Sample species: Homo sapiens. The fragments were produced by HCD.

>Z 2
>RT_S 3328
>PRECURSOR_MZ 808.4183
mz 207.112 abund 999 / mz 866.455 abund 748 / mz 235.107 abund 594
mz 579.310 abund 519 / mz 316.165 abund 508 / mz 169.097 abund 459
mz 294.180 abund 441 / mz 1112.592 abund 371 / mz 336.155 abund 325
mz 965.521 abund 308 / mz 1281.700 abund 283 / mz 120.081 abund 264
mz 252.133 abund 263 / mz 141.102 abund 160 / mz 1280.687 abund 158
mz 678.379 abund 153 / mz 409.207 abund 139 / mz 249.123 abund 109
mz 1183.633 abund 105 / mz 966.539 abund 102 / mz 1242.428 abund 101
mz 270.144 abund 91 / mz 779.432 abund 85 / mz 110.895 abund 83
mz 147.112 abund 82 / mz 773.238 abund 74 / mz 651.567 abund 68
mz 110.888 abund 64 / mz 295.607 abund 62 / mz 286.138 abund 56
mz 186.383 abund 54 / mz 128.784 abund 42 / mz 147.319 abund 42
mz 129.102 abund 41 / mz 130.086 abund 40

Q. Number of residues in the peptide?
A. Its length is 15 residues.

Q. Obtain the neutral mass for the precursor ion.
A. (m/z − 1.00728) × 2 = 1614.822 Da.

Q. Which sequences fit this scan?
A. SFTPAFVSTVGIDFK, 99%

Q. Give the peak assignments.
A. 120.081 immonium F; 129.102 y1-H2O; 130.086 y1-NH3; 141.102 PA-CO internal; 147.112 y1; 169.097 PA internal; 207.112 a2; 235.107 b2; 249.123 FT internal; 252.133 TPA-H2O internal; 270.144 TPA internal; 286.138 GID internal; 294.180 y2; 316.165 PAF internal; 336.155 b3; 409.207 y3; 579.310 y5; 678.379 y6; 779.432 y7; 866.455 y8; 965.521 y9; 1112.592 y10; 1183.633 y11; 1280.687 y12

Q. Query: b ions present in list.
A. b2 and b3.

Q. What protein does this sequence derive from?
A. Ras-related protein Rab-3D (RAB3D, O95716), residues 46 to 60; number of other genes with the same peptide: 1.

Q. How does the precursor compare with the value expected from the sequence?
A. -4.5 ppm, based on a calculated m/z of 808.4220.

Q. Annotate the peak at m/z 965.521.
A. Peak m/z 965.521 -> y9: the last 9 residues (VSTVGIDFK), charge 1+.